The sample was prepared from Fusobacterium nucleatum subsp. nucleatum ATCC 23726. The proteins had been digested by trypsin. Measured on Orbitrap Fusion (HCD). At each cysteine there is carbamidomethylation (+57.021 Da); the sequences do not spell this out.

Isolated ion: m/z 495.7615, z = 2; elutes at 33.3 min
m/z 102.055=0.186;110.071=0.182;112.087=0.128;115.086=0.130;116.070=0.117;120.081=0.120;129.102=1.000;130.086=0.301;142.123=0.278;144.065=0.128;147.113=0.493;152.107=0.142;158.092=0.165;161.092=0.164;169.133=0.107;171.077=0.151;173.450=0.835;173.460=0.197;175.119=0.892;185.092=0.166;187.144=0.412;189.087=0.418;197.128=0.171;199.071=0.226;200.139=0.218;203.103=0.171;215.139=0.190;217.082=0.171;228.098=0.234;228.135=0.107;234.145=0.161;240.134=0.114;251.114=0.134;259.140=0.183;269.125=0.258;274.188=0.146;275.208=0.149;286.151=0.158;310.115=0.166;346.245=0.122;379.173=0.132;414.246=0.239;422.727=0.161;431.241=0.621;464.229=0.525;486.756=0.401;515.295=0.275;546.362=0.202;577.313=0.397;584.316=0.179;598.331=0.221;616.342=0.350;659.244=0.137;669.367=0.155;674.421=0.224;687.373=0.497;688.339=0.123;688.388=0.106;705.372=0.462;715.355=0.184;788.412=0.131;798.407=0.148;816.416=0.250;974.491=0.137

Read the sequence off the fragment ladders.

Precursor record: m/z 495.7615 | charge 2+ | neutral mass 989.508 Da.

The y-ion series, read from the C-terminus, with a start of 19.018 (water plus a proton):
y1 175.119: +156.101 = R
y 464.229: +289.110 = a stretch that the mass alone does not identify
y 577.313: +113.084 = L/I
y 705.372: +128.059 = Q
What remains between the final y ion and the whole peptide (MH+)? 285.14 = perhaps E + R, or V + W (order unknown)

b ladder, starting at 1.007 for a proton, read from the N-terminus:
b2 286.151: +285.144 = perhaps E + R, or V + W (order unknown)
b 584.316: +298.165 = a stretch that the mass alone does not identify
b 715.355: +131.039 = M
Delta (MH+ - H2O - last b): 257.15 = perhaps E + K, or R + T (order unknown)

Between the cleavages of b 584.316 and y 464.229, by the precursor mass: 57.02 = G
Between the cleavages of b 715.355 and y 175.119, by the precursor mass: 101.05 = T

These singly charged ions give only part of the sequence: [285.144]QLGMTR. Leu and Ile weigh the same, so both are written L.

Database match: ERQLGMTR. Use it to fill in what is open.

- ER: calculated 285.144, observed 285.144
Peptide mass: 989.508 Da (calculated).

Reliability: very high, 99%
Identified fragments: 175.119 [y1]; 464.229 [y4]; 577.313 [y5]; 705.372 [y6]; 431.241 [y7(2+)]; 286.151 [b2]; 584.316 [b5]; 715.355 [b6]; 158.092 [y1-17]; 259.140 [y2-17]; 688.339 [y6-17]; 422.727 [y7-17(2+)]; 269.125 [b2-17]; 102.055 [a1]; 486.756 [precursor-18(2+)]; 112.087 [imm R-17]